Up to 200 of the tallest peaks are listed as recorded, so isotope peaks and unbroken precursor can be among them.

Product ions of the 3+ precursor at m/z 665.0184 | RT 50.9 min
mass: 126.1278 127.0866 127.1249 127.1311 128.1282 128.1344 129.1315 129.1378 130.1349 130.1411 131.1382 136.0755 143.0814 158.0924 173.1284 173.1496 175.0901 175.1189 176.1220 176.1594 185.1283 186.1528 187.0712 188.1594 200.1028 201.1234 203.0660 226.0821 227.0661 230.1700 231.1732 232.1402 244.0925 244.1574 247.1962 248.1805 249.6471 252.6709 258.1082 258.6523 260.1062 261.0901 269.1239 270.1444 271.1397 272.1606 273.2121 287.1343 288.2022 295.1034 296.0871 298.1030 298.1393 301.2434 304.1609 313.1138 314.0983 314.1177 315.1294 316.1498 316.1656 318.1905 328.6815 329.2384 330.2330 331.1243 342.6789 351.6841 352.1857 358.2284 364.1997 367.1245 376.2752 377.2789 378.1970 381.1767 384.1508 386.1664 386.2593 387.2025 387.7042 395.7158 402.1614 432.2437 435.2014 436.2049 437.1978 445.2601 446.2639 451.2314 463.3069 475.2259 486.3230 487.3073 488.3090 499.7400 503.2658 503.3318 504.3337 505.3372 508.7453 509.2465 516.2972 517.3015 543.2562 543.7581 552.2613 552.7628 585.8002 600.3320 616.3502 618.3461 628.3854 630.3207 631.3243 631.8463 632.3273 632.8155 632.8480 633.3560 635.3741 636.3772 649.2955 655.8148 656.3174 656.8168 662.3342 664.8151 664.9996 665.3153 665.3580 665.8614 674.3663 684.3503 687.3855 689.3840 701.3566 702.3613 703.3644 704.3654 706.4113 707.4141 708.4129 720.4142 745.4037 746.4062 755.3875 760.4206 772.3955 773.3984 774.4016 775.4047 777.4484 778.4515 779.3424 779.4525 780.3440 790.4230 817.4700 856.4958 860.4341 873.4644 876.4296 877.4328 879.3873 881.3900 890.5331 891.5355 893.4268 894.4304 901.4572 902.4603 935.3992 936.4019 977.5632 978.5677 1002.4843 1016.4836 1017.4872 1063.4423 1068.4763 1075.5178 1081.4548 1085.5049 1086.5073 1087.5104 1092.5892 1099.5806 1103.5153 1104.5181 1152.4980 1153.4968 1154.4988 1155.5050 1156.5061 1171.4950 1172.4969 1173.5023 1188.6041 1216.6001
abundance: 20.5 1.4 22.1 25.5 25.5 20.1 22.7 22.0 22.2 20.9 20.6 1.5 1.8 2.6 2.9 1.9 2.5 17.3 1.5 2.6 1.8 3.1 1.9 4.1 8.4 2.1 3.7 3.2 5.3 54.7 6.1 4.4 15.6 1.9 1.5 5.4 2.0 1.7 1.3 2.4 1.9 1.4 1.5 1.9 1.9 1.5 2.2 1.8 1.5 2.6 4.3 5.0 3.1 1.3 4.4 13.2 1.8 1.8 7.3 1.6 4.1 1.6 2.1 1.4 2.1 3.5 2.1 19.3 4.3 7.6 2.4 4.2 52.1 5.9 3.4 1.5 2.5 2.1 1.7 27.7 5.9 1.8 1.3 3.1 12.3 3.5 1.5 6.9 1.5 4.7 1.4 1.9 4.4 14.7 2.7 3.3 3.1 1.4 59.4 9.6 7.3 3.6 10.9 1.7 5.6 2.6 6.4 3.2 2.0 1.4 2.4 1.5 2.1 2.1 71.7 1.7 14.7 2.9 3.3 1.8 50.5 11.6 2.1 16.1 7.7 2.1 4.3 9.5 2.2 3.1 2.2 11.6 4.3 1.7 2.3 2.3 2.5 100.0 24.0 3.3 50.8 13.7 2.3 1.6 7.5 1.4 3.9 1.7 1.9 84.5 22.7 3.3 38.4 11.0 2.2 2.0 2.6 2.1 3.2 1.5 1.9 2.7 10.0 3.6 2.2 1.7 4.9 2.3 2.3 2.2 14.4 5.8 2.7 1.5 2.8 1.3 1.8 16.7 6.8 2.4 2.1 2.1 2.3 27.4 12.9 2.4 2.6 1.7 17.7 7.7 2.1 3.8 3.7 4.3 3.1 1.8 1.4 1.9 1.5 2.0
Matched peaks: reporter = 126.1278 | reporter = 127.1249 | reporter = 127.1311 | reporter = 128.1282 | reporter = 128.1344 | reporter = 129.1315 | reporter = 129.1378 | reporter = 130.1349 | reporter = 130.1411 | reporter = 131.1382 | int AA = 143.0814 | int SL-CO = 173.1284 | int LA = 185.1283 | int AD = 187.0712 | int AQ = 200.1028 | int SL = 201.1234 | int DS = 203.0660 | cleaved tag = 230.1700 | cleaved tag iso1 = 231.1732 | int QD = 244.0925 | y2-NH3 2+ = 244.1574 | y2 2+ = 252.6709 | int ADA = 258.1082 | int MQ = 260.1062 | int AAQ = 271.1397 | int SLA = 272.1606 | int DSL-H2O = 298.1393 | int QDS-H2O = 313.1138 | int QDS-H2O iso1 = 314.1177 | int AQD = 315.1294 | int DSL = 316.1498 | y3 2+ = 318.1905 | a1 = 330.2330 | int QDS = 331.1243 | b1 = 358.2284 | y1 = 376.2752 | y1 iso1 = 377.2789 | int DAAQ = 386.1664 | int LAAM = 387.2025 | int AQDS = 402.1614 | b2 = 445.2601 | b2 iso1 = 446.2639 | y2-H2O = 486.3230 | y2-NH3 = 487.3073 | y2-NH3 iso1 = 488.3090 | y2 = 504.3337 | y2 iso1 = 505.3372 | b3 = 516.2972 | b3 iso1 = 517.3015 | y3-NH3 = 618.3461 | b4 = 631.3243 | b4 iso1 = 632.3273 | y3 = 635.3741 | y3 iso1 = 636.3772 | a5 = 674.3663 | b5-H2O = 684.3503 | y4-NH3 = 689.3840 | b5 = 702.3613 | b5 iso1 = 703.3644 | b5 iso2 = 704.3654 | y4 = 706.4113 | y4 iso1 = 707.4141 | y4 iso2 = 708.4129 | a6 = 745.4037 | a6 iso1 = 746.4062 | b6-H2O = 755.3875 | y5-NH3 = 760.4206 | b6 = 773.3984 | b6 iso1 = 774.4016 | b6 iso2 = 775.4047 | y5 = 777.4484 | y5 iso1 = 778.4515 | y5 iso2 = 779.4525 | a7 = 873.4644 | y6 = 890.5331 | y6 iso1 = 891.5355 | b7 = 901.4572 | b7 iso1 = 902.4603 | y7 = 977.5632 | y7 iso1 = 978.5677 | b8 = 1016.4836 | b8 iso1 = 1017.4872 | a9 = 1075.5178 | b9-H2O = 1085.5049 | b9-H2O iso1 = 1086.5073 | b9-H2O iso2 = 1087.5104 | y8 = 1092.5892 | b9 = 1103.5153 | b9 iso1 = 1104.5181 | a10 = 1188.6041 | b10 = 1216.6001
Peptide: (tmt)-QSADAAQDSLAAMQK(tmt) - confident
Modified residues: a TMT 6/10/11-plex tag on the N-terminus and a TMT 6/10/11-plex tag on K15
Theoretical neutral mass: 1992.0352 Da
Share of listed intensity explained: 77%
Neutral mass: 1992.033 Da
Order taken from the database: none

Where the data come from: The sample material stems from Drosophila melanogaster. Sample conditions: run type: fraction series; strain: w1118; material: thorax (skeletal muscle), male; mixed conditions: age 1 week and 8 weeks; fraction: 10. Peptides were produced with trypsin as the protease. Setup: Orbitrap Fusion, HCD.